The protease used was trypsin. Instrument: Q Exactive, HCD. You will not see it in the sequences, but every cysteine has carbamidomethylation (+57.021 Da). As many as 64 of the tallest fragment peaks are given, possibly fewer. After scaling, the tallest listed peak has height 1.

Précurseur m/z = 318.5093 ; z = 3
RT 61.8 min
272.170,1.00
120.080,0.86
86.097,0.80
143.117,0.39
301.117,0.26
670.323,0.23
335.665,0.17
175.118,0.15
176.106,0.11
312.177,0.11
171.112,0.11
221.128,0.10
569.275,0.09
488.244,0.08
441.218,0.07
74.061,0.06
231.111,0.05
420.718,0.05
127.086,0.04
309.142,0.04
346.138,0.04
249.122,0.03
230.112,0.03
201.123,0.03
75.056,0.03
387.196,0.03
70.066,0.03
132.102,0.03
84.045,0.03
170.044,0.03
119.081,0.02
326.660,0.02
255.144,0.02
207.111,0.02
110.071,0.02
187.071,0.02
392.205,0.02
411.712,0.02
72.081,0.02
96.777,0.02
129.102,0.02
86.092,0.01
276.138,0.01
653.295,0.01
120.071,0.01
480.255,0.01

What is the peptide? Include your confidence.
LGITQEHR, 0.99

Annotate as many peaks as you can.
Imm-T (74.06) | Imm-E-18 (84.05) | Imm-L/I (86.10) | Imm-H (110.07) | a2 (143.12) | b2 (171.11) | y1 (175.12) | TQ internal (230.11) | y4-18^2+ (276.14) | y2 (312.18) | y5-18^2+ (326.66) | y5^2+ (335.67) | y6^2+ (392.21) | y7-18^2+ (411.71) | y7^2+ (420.72) | y3 (441.22) | y4 (569.28) | y5-17 (653.30) | y5 (670.32)

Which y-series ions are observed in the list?
y1, y2, y3, y4, y5, y6 and y7.

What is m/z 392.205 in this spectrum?
m/z 392.205 corresponds to y6^2+, i.e. the last 6 residues (ITQEHR), charge 2+.